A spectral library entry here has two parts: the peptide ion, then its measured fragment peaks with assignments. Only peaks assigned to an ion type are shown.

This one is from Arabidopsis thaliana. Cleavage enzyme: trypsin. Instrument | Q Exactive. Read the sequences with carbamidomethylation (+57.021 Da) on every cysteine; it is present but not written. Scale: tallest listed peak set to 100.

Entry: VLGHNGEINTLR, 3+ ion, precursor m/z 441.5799
916.491=100 y8
503.297=59 y4
555.788=57 y10(2+)
527.284=57 y9(2+)
802.444=44 y7
603.319=33 y11-18(2+)
612.326=33 y11(2+)
707.345=31 b7
616.379=25 y5
389.249=22 y3
898.481=15 y8-18
Conf.: secure